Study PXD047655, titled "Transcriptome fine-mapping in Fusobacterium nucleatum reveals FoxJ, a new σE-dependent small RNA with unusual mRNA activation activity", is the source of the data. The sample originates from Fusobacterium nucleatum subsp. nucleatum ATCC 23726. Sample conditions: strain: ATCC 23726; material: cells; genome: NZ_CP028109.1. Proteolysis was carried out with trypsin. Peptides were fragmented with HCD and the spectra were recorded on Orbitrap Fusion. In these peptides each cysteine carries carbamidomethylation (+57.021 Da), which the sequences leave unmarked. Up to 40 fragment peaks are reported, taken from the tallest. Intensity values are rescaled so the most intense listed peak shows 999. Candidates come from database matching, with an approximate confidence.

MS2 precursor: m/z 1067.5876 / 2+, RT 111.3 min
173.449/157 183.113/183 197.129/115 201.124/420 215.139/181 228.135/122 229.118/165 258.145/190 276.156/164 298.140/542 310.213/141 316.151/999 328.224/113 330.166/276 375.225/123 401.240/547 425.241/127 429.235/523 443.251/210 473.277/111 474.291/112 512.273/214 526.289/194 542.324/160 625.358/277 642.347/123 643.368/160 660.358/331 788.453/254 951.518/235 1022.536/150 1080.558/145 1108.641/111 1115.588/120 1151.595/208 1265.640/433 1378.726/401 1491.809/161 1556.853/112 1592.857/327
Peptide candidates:
1) VTDIITLLNAEYKGEVVEK (99%)
Mods: none; Formula: C96H160N22O32; Calculated mass: 2133.1569 Da; Precursor mass error: +1.8 ppm; Explained intensity: 87%; Protein match: UDP-3-O-acylglucosamine N-acyltransferase (lpxD, Q8R6D9); Residues: 5-23; Measured neutral mass: 2133.161 Da
Explained peaks: 276.156: y2, 375.225: y3, 474.291: y4, 660.358: y6, 788.453: y7, 951.518: y8, 1080.558: y9, 1151.595: y10, 1265.640: y11, 1378.726: y12, 1491.809: y13, 1592.857: y14, 201.124: b2, 316.151: b3, 429.235: b4, 542.324: b5, 643.368: b6, 258.145: y2-H2O, 642.347: y6-H2O, 183.113: b2-H2O, 298.140: b3-H2O, 625.358: b6-H2O, 401.240: a4, 197.129: internal IT-H2O, 215.139: internal IT, 228.135: internal LN, 229.118: internal DI, 310.213: internal IIT-H2O, 328.224: internal IIT, 330.166: internal TDI, 443.251: internal TDII